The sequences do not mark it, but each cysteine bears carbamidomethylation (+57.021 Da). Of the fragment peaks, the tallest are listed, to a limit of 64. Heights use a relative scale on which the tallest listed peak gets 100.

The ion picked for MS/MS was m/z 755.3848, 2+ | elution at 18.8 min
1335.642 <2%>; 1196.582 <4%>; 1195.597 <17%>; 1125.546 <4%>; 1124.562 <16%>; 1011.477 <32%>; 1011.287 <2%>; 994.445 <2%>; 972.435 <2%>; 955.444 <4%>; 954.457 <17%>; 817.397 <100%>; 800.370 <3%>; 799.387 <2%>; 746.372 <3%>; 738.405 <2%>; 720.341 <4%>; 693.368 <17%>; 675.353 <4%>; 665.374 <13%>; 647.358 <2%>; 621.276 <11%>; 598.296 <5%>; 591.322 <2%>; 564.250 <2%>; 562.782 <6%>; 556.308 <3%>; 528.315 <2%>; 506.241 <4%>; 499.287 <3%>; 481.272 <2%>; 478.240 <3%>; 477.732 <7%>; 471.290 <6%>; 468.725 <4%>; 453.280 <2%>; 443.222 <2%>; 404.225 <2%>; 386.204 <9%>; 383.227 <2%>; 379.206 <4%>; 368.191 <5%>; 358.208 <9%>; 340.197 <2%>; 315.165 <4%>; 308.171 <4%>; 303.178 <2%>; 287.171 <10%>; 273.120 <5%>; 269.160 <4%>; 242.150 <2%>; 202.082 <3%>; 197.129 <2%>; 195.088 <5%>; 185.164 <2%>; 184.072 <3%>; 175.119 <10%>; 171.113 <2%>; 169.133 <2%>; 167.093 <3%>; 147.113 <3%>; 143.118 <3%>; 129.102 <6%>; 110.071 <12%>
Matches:
#1 GSGIALGHPVGCTGAR | firm
Modifications: only the fixed ones | Theoretical neutral mass: 1508.7518 Da | Backbone bonds with an ion: 12 of 15 | Protein match: Acetyl-CoA acetyltransferase (HMP0721_1667, E6MHW2) | Residues: 347-362 | Taxon: Pseudoramibacter alactolyticus | Order not shown by the fragments: G1-G3, G14-A15
Interpreted peaks:
  110.071 immonium H
  143.118 int. GI-CO
  167.093 int. GH-CO
  169.133 int. PV-CO
  171.113 int. GI
  175.119 y1
  184.072 b3-H2O
  195.088 int. GH
  197.129 int. PV
  202.082 b3
  242.150 int. GIA
  287.171 a4
  303.178 y3
  308.171 int. LGH
  315.165 b4
  358.208 a5
  368.191 b5-H2O
  379.206 int. ALGH
  386.204 b5
  404.225 y4
  468.725 y9-H2O++
  471.290 a6
  477.732 y9++
  481.272 b6-H2O
  499.287 b6
  506.241 y10++
  528.315 a7
  556.308 b7
  562.782 y11++
  564.250 y5
  598.296 y12++
  621.276 y6
  665.374 a8
  675.353 b8-H2O
  693.368 b8
  720.341 y7
  746.372 p-H2O++
  799.387 y8-H2O
  800.370 y8-NH3
  817.397 y8
  954.457 y9
  994.445 y10-NH3
  1011.477 y10
  1124.562 y11
  1195.597 y12
  1335.642 b15

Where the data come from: The study covers Anaerostipes caccae and Pseudoramibacter alactolyticus. Sample details: material: cells; time: mid-exponential phase. Proteins were subjected to digestion with trypsin. Instrument = Q Exactive; fragmentation = HCD.